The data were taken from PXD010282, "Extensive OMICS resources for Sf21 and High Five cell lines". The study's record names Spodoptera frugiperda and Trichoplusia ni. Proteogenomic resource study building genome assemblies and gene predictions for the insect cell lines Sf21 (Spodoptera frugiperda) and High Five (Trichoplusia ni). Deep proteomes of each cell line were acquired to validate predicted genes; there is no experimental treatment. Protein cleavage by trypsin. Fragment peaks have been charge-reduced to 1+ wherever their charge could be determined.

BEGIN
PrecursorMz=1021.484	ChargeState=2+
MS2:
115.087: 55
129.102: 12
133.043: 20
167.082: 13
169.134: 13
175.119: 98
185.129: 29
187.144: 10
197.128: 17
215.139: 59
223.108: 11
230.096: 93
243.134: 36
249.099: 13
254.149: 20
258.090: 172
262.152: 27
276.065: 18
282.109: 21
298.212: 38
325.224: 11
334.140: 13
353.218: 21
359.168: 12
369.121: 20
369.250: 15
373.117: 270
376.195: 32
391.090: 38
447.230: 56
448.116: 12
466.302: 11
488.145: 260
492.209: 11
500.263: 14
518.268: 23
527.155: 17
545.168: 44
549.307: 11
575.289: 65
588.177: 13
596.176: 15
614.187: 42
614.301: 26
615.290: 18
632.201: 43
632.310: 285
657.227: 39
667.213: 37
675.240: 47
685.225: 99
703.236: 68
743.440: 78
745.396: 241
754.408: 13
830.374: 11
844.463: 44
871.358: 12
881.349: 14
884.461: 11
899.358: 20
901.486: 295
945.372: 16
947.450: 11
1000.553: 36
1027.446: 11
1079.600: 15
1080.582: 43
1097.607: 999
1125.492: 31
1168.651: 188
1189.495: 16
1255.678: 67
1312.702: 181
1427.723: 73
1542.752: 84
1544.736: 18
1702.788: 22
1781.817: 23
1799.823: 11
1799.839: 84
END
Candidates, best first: {"LEPC[+57.0215]DDGSAPVGVIGGAANSR": 0.99}
Chemical formula: C83H136N26O32S | Bonds covered: 19 of 20 | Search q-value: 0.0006 | Neutral mass: 2040.953 Da | Order taken from the database: L1-E2
What each peak is:
y1 175.119
y2 262.152
y3 376.195
y4 447.230
y5 518.268
y6 575.289
y7 632.310
y8 745.396
y9 844.463
y10 901.486
y11 1000.553
y12 1097.607
y12++ 549.307
y13 1168.651
y14 1255.678
y15 1312.702
y16 1427.723
y17 1542.752
y18 1702.788
y19 1799.839
b2 243.134
y3-NH3 359.168
y5-H2O 500.263
y7-H2O 614.301
y7-NH3 615.290
y10-NH3 884.461
y12-H2O 1079.600
y12-NH3 1080.582
y19-H2O 1781.817
a2 215.139
internal-PV-CO 169.134
internal-PV 197.128
internal-PC[+57.0215]-CO 230.096
internal-PVG 254.149
internal-PC[+57.0215] 258.090
internal-C[+57.0215]D 276.065
internal-PVGV 353.218
internal-VGVI 369.250
internal-PC[+57.0215]D 373.117
internal-C[+57.0215]DD 391.090
internal-C[+57.0215]DDG 448.116
internal-PVGVI 466.302
internal-PC[+57.0215]DD 488.145
internal-PC[+57.0215]DDG 545.168
internal-PC[+57.0215]DDGS 632.201
imm. C(cam) 133.043